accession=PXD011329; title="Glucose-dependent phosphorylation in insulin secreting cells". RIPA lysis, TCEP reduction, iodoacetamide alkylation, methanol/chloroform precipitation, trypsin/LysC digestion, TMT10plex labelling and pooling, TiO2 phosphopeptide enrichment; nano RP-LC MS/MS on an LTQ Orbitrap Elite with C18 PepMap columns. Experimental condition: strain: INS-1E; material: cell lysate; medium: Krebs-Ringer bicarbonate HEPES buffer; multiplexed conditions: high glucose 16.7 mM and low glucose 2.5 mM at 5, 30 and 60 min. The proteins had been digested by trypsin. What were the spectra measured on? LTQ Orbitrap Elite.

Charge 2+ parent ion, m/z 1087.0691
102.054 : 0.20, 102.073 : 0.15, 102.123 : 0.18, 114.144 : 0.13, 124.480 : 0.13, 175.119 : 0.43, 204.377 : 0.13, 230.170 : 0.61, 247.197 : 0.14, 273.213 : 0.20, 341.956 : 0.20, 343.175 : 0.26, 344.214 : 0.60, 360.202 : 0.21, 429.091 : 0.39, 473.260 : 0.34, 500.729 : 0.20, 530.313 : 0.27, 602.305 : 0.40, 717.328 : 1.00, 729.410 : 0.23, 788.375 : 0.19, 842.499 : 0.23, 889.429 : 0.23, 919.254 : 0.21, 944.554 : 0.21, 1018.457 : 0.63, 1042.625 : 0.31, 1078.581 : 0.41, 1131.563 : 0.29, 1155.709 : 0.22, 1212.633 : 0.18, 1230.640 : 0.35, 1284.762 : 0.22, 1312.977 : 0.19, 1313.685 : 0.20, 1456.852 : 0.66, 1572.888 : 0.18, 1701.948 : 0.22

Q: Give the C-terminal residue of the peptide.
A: Arginine, symbol R.

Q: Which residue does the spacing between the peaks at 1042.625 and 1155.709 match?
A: Gap: 113.084 | Match: leucine or isoleucine (L/I) | Residue mass: 113.084

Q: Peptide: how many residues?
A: 18 residues in total.

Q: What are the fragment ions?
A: 175.12 y1+ +R, 360.20 y3+ +NA, 530.31 y5+ +AV, 729.41 y7+ +AQ, 842.50 y8+ +L, 1042.63 y10+ +VT, 1155.71 y11+ +L, 1284.76 y12+ +E, 1456.85 y14+ +AT, 344.21 b1+ +(tmt)-N, 473.26 b2+ +E, 602.31 b3+ +E, 717.33 b4+ +D, 788.38 b5+ +A, 889.43 b6+ +T, 1018.46 b7+ +E, 1131.56 b8+ +L, 1230.64 b9+ +V, 343.18 y3-NH3+, 1078.58 p-NH3++, 102.05 imm(E), 230.17 intact tag

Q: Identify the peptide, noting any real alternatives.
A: (tmt)-NEEDATELVTLAQAVNAR 99%

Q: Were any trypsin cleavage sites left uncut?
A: Zero missed sites.